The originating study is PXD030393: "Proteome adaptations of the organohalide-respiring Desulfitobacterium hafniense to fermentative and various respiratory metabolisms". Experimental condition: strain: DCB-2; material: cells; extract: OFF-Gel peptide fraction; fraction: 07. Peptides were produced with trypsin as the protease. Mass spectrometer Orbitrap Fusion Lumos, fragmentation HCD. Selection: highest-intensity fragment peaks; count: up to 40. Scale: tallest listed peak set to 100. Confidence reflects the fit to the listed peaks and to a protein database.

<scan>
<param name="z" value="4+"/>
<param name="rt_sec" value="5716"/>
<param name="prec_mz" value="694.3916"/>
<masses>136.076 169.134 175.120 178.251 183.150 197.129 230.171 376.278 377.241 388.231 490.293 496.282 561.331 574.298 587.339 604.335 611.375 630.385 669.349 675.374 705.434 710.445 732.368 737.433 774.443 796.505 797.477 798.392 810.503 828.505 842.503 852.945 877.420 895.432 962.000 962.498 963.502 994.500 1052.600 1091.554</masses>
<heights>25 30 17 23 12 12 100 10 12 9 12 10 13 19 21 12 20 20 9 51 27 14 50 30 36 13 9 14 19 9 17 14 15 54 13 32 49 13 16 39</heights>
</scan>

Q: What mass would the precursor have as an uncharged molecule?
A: Taking the proton mass 1.00728 off the m/z and then multiplying by 4 gives 2773.537 Da.

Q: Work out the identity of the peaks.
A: y1 +R 175.120; y3 +NV 388.231; y5 +GE 574.298; y7 +GT 732.368; y8 +Y 895.432; y9 +V 994.500; y10 +P 1091.554; b2 +[+229.1629]-M[+15.9949]I 490.293; b3 +A 561.331; b4 +N 675.374; b5 +V 774.443; b9 2+ 737.433; b11 2+ +PL 842.503; y8-H2O 877.420; b4-CH4SO 611.375; b5-CH4SO 710.445; b8-CH4SO 1052.600; int. PV-CO 169.134; int. PV 197.129; int. NDK[+229.1629] 587.339; immonium Y 136.076; tag ion 230.171

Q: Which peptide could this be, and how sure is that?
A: {"[+229.1629]-M[+15.9949]IANVLNDK[+229.1629]PLPVYGTGENVR": "99%"}

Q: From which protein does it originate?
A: dTDP-glucose 4,6-dehydratase (Dhaf_4468, B8FVR9), residues 197 to 217.

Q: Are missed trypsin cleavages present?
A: Missed cleavages: none.